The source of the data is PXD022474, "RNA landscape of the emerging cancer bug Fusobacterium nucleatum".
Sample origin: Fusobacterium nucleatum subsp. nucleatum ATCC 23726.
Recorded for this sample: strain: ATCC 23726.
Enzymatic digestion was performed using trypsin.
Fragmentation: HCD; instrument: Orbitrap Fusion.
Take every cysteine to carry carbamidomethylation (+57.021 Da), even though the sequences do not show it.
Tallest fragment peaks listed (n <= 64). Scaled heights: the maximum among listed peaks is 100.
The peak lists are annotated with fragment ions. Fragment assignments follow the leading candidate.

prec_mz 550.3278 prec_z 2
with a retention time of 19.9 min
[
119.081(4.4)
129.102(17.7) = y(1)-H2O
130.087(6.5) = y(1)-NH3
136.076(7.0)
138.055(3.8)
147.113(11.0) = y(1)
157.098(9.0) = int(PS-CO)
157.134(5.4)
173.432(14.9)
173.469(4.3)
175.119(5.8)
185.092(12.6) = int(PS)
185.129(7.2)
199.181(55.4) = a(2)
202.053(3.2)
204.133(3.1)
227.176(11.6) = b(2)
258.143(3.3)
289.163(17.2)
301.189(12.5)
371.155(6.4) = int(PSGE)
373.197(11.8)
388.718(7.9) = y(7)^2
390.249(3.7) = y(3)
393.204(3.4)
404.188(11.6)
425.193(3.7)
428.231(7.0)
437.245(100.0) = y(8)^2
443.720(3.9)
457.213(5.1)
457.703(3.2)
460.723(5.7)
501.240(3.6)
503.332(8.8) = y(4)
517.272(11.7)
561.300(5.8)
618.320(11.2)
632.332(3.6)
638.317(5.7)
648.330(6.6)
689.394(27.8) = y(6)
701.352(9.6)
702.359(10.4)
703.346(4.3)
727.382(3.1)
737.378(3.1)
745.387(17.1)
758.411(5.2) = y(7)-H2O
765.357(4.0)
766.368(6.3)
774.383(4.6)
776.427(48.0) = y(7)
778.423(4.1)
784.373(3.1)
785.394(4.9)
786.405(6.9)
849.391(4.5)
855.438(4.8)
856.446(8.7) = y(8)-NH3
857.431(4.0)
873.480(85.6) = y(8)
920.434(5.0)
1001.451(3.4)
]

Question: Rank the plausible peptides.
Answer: IIPSGEISRK (confidence 0.99)
Probable second peptide in the scan: IAM(ox)M(ox)TLDGGR, charge 2, m/z 548.76; its peaks: 175.119 (y(1)), 185.129 (b(2)), 289.163 (y(3)), 404.188 (y(4)), 517.272 (y(5)), 618.320 (y(6)), 765.357 (y(7))